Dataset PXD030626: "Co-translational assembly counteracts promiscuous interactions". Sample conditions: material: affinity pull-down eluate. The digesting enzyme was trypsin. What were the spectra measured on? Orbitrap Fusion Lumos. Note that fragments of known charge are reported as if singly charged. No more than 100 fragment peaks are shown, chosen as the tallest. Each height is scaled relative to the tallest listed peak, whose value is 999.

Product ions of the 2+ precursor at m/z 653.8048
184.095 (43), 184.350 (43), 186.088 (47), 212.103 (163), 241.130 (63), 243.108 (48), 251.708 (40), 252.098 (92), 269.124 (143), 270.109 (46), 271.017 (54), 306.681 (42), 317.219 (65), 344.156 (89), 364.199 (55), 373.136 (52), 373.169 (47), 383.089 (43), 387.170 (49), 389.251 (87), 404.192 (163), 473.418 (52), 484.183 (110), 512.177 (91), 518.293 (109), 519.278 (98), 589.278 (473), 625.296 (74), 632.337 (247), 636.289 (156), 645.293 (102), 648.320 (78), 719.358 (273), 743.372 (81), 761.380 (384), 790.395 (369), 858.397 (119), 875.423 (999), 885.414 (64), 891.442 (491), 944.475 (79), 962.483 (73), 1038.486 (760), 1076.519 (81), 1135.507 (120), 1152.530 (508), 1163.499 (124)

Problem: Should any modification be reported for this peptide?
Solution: Nope.

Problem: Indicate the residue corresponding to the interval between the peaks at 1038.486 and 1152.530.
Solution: Between the peaks lies a gap of 114.044, matching asparagine (N), for which the residue mass is 114.043.

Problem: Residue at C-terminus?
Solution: R, arginine.

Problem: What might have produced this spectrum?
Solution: GPNYNENETIR (very strong, 99%)

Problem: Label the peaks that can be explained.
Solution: y7 875.423 | y8 1038.486 | y9 1152.530 | y6 761.380 | y5 632.337 | int PN 212.103 | b3 269.124 | y9-NH3 1135.507 | y7-NH3 858.397 | y4 518.293 | precursor-NH3^2 645.293 | b3-NH3 252.098 | y3 389.251 | y6-H2O 743.372 | y10^2 625.296 | a3 241.130 | int ENE 373.136

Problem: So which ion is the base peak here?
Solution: The ion observed at m/z 875.423 is y7. It represents the last 7 residues (NENETIR), charge 1+.

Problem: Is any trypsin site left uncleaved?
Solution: No missed sites.

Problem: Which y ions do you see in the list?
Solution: y3, y4, y5, y6, y7, y8, y9 and y10.